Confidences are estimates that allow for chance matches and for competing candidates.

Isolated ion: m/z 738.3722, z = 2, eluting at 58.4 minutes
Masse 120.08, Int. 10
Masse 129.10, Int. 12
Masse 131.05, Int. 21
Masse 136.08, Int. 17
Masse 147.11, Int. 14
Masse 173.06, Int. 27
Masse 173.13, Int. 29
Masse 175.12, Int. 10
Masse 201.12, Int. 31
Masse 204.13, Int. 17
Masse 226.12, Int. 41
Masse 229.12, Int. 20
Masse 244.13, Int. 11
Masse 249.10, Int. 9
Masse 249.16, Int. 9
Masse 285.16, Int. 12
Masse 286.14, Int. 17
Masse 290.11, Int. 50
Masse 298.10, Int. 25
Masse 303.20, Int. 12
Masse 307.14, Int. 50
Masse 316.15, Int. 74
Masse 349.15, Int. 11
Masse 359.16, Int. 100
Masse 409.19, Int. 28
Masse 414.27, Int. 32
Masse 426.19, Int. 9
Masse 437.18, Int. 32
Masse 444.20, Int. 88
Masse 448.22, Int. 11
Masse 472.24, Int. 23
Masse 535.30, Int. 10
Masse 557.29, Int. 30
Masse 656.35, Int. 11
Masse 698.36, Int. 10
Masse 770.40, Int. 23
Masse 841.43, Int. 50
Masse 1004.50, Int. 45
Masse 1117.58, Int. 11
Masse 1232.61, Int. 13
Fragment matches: y1-H2O = 129.10; b1 = 131.05; immonium Y = 136.08; y1 = 147.11; LD-CO internal = 201.12; b2-H2O = 226.12; LD internal = 229.12; b2 = 244.13; ANV internal = 285.16; y2-NH3 = 290.11; HC[Carbamidomethyl] internal = 298.10; y2 = 307.14; YAN internal = 349.15; b3 = 359.16; y3-H2O = 426.19; y3 = 444.20; YANV internal = 448.22; b4 = 472.24; y4 = 557.29; y5 = 656.35; y6 = 770.40; y7 = 841.43; y8 = 1004.50; y9 = 1117.58; y10 = 1232.61
Proposed sequence: [Carbamyl]-SLDLYANVIHC[Carbamidomethyl]K (very high, 99%)
PTMs: carbamylation on the N-terminus and carbamidomethylation on C11
Theoretical neutral mass: 1474.7238 Da
Error: +4.1 ppm
Protein match: Isocitrate dehydrogenase [NAD] subunit gamma, mitochondrial (IDH3G, P51553)
Residues: 138-149

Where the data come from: organism=Homo sapiens. Recorded for this sample: clinical group: histologically normal; time: adult; material: CD4+ T cells; extract: basic reversed-phase peptide fractionation; method: basic reversed-phase fractionation, LTQ Orbitrap Elite; fraction: 21. These are HCD spectra.